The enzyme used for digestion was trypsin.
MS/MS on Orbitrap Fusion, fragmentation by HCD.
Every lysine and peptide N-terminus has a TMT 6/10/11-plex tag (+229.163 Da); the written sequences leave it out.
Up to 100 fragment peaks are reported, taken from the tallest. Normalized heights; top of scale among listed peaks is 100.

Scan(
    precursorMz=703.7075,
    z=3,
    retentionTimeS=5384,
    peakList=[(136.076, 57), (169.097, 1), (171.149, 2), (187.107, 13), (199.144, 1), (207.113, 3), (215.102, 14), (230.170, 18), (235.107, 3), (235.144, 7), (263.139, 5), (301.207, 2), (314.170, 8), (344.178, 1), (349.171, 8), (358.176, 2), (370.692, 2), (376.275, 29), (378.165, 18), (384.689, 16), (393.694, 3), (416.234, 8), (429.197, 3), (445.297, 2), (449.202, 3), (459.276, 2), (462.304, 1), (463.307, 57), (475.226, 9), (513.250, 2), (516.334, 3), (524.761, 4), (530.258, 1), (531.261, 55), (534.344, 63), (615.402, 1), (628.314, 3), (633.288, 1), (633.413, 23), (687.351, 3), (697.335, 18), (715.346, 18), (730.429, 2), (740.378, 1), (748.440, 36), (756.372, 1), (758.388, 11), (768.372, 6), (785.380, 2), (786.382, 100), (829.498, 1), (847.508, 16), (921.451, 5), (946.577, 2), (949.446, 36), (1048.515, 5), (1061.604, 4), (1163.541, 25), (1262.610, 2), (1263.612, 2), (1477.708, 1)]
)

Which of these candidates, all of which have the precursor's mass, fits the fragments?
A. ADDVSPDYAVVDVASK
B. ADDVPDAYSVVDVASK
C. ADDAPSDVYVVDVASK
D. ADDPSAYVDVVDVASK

Final answer: D, ADDPSAYVDVVDVASK. Looking at matched b and y ions, we get 12 for A, 12 for B, 13 for C and 18 for D.

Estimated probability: 0.99
Fragment matches: 136.08 imm. Y, 171.15 internal VV-CO, 187.11 internal VD-CO, 199.14 internal VV, 207.11 internal AY-CO, 215.10 internal VD, 230.17 tag ion, 235.11 internal AY, 235.14 internal YV-CO, 263.14 internal YV, 301.21 b1, 314.17 internal VDV, 376.28 y1, 378.17 internal YVD, 416.23 b2, 429.20 internal DVVD, 445.30 y2-H2O, 449.20 internal AYVD, 463.31 y2, 513.25 b3-H2O, 516.33 y3-H2O, 531.26 b3, 534.34 y3, 615.40 y4-H2O, 628.31 b4, 633.29 internal PSAYVD, 633.41 y4, 687.35 a5, 697.34 b5-H2O, 715.35 b5, 730.43 y5-H2O, 748.44 y5, 758.39 a6, 768.37 b6-H2O, 786.38 b6, 829.50 y6-H2O, 847.51 y6, 921.45 a7, 946.58 y7, 949.45 b7, 1048.52 b8, 1061.60 y8, 1163.54 b9, 1262.61 b10, 1263.61 b10 isotope